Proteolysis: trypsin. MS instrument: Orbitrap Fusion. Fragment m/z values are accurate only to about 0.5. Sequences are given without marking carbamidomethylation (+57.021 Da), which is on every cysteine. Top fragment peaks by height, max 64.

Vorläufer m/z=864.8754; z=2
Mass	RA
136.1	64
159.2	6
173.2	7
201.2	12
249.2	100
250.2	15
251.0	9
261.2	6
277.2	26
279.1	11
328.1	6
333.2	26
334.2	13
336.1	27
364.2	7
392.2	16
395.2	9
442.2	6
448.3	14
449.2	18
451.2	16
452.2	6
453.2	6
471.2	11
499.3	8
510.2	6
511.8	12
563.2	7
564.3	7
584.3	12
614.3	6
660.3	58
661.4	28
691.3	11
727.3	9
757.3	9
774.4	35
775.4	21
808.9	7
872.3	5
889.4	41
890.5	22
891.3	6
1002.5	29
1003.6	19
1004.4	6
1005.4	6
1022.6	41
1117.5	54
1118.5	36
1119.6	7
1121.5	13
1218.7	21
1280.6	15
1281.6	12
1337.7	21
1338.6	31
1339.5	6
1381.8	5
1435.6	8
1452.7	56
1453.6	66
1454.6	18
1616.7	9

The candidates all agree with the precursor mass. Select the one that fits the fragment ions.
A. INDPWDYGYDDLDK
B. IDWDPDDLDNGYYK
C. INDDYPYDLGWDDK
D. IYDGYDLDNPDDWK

(D)
The number of matched b and y ions is 0 for A, 1 for B, 1 for C and 15 for D.

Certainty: 99%
Annotation: 136.1 Imm-Y, 159.2 Imm-W, 249.2 a(2), 277.2 b(2), 333.2 y(2), 364.2 a(3), 392.2 b(3), 448.3 y(3), 449.2 b(4), 563.2 y(4), 584.3 a(5), 660.3 y(5), 661.4 y(5)+i, 727.3 b(6), 757.3 y(6)-NH3, 774.4 y(6), 775.4 y(6)+i, 872.3 y(7)-NH3, 889.4 y(7), 890.5 y(7)+i, 1002.5 y(8), 1003.6 y(8)+i, 1117.5 y(9), 1118.5 y(9)+i, 1280.6 y(10), 1281.6 b(11), 1337.7 y(11), 1435.6 y(12)-NH3, 1452.7 y(12)